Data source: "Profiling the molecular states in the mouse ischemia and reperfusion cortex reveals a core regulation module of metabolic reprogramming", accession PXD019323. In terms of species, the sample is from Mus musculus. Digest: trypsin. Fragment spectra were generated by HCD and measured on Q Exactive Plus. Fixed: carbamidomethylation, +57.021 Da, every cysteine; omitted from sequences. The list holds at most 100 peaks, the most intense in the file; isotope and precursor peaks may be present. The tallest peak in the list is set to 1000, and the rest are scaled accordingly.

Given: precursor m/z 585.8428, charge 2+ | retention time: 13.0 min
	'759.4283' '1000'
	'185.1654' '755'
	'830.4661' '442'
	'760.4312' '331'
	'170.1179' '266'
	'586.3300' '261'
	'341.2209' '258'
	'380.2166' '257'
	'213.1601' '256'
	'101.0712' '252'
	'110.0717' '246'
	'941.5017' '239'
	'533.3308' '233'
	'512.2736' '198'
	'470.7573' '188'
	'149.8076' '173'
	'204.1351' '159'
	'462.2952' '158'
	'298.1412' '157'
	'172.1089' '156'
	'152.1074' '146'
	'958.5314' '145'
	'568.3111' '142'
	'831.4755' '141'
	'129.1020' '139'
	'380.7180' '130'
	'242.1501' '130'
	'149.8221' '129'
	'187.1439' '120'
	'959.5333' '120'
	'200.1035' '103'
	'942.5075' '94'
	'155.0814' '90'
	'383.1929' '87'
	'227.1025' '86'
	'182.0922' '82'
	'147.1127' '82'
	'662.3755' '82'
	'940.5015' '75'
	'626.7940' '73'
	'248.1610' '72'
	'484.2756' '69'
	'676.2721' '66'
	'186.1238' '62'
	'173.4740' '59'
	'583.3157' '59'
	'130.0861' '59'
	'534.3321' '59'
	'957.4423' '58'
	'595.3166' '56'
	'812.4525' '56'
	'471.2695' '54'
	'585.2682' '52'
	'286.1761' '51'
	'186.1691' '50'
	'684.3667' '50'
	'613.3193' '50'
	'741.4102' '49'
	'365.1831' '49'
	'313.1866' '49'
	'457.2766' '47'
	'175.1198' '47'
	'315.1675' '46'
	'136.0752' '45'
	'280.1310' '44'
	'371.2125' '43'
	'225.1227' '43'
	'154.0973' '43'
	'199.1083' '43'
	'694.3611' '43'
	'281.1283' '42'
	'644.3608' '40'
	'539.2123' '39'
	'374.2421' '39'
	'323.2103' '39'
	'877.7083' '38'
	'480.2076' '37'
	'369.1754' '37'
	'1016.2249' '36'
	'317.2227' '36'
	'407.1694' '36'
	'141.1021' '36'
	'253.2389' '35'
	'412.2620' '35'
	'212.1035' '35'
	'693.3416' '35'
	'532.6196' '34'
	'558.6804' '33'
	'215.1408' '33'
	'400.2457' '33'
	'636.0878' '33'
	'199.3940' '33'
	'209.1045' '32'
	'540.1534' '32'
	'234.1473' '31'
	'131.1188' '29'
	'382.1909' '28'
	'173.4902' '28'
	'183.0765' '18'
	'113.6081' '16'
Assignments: 147.1127 (y1 +K); 248.1610 (y2 +T); 462.2952 (y3 +K(hib)); 533.3308 (y4 +A); 662.3755 (y5 +E); 759.4283 (y6 +P); 380.2166 (y6^2+); 830.4661 (y7 +A); 958.5314 (y8 +Q); 213.1601 (b2 +VI); 341.2209 (b3 +Q); 412.2620 (b4 +A); 129.1020 (y1-H2O); 130.0861 (y1-NH3); 644.3608 (y5-H2O); 741.4102 (y6-H2O); 371.2125 (y6-H2O^2+); 812.4525 (y7-H2O); 940.5015 (y8-H2O); 941.5017 (y8-NH3); 470.7573 (y8-H2O^2+); 323.2103 (b3-H2O); 185.1654 (a2); 172.1089 (int. QA-CO); 199.1083 (int. PE-CO); 200.1035 (int. QA); 227.1025 (int. PE); 242.1501 (int. IQ); 280.1310 (int. APE-H2O); 286.1761 (int. AK(hib)); 298.1412 (int. APE); 313.1866 (int. IQA); 512.2736 (int. PEAK(hib)); 613.3193 (int. PEAK(hib)T); 101.0712 (Q immonium); 186.1691 (a2 isotope); 380.7180 (y6^2+ isotope); 534.3321 (y4 isotope); 760.4312 (y6 isotope); 831.4755 (y7 isotope); 942.5075 (y8-NH3 isotope); 959.5333 (y8 isotope)
Leading candidate: VIQAPEAK(hib)TK (very likely, 90%)
Formula: C52H91N13O17 | Theoretical neutral mass: 1169.6656 Da | Matched intensity: 65% | Bonds covered: 8 of 9 | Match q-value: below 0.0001 | Source protein: Importin-5 (Ipo5, Q8BKC5) | Location: 954-963